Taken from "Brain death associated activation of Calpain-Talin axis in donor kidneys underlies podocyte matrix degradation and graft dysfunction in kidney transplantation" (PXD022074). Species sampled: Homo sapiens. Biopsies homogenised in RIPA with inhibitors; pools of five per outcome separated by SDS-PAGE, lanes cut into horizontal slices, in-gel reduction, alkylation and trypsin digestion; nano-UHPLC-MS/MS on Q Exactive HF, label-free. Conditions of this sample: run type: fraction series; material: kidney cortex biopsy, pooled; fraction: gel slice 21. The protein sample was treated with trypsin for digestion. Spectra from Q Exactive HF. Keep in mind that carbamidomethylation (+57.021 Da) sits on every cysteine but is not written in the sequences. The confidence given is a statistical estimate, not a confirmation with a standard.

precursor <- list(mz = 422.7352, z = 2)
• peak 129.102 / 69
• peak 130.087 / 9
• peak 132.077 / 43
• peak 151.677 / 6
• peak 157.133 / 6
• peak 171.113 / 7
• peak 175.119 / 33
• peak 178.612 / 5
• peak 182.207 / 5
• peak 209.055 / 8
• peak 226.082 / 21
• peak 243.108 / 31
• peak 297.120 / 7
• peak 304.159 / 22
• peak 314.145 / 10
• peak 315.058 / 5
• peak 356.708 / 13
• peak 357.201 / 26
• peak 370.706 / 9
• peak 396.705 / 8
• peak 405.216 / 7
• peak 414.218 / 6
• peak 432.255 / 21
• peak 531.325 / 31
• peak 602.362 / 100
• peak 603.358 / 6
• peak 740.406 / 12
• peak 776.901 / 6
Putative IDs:
#1 NQAVKER - 99%
PTMs: none
Error: -0.5 ppm
Intensity explained: 62%
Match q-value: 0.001
Source protein: Actin-related protein 2/3 complex subunit 5-like protein (ARPC5L, Q9BPX5)
Observed mass: 843.456 Da
Residues whose order the peaks leave open: N1-Q2
Marked peaks: 171.113 is internal AV | 175.119 is y1 | 226.082 is b2-NH3 | 243.108 is b2 | 297.120 is b3-NH3 | 304.159 is y2 | 314.145 is b3 | 356.708 is y6-H2O^2 | 357.201 is y6-NH3^2 | 414.218 is prec-NH3^2 | 432.255 is y3 | 531.325 is y4 | 602.362 is y5